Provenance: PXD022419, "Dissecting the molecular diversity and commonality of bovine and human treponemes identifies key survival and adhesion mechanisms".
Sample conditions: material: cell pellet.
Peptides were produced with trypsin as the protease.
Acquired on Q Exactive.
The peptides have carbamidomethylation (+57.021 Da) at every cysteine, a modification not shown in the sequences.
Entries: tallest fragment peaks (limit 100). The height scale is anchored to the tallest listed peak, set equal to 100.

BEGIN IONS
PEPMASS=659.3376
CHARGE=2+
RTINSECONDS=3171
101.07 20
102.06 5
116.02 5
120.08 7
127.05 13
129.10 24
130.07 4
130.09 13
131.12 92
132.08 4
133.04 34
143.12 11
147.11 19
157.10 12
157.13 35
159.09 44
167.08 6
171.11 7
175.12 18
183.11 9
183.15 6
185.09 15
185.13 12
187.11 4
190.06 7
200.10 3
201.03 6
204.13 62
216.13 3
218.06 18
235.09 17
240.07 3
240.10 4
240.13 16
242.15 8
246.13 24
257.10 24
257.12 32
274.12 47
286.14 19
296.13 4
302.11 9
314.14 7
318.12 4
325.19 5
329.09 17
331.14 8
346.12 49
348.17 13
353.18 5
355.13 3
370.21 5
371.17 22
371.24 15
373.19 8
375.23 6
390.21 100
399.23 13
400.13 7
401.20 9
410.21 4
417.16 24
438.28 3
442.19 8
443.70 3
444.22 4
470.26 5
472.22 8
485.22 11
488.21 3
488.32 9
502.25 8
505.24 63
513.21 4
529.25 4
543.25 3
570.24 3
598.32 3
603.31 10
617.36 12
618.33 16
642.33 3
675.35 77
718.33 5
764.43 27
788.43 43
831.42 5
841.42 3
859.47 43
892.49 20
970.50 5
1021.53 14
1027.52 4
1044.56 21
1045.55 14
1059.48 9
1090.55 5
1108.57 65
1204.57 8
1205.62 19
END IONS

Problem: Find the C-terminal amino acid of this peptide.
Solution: It is lysine (K).

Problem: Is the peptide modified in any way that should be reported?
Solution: No, nothing to report.

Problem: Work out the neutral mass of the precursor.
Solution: 1316.661 Da, found by subtracting 1.00728 from the m/z and multiplying the difference by 2.

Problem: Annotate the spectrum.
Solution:
147.11,y1
204.13,y2
390.21,y3
505.24,y4
618.33,y5
675.35,y6
788.43,y7
859.47,y8
1204.57,y11
274.12,b2
331.14,b3
129.10,y1-H2O
130.09,y1-NH3
187.11,y2-NH3
373.19,y3-NH3
488.21,y4-NH3
970.50,y9-NH3
1027.52,y10-NH3
513.21,b5-NH3
246.13,a2
242.15,internal-ALG
257.12,internal-GQA
286.14,internal-GID
346.12,internal-CGQ
370.21,internal-GQAL
399.23,internal-LGID
417.16,internal-CGQA
472.22,internal-GIDW
101.07,imm. Q
133.04,imm. C(cam)
159.09,imm. W

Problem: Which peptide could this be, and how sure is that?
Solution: ICGQALGIDWGK, secure, 99%
Probably mixed in: IPSEQFEISLR, charge 2, m/z 659.86; its peaks: y1 175.12, y3 375.23, y4 488.32, y5 617.36, y6 764.43, y7 892.49, y9 1108.57, y10 1205.62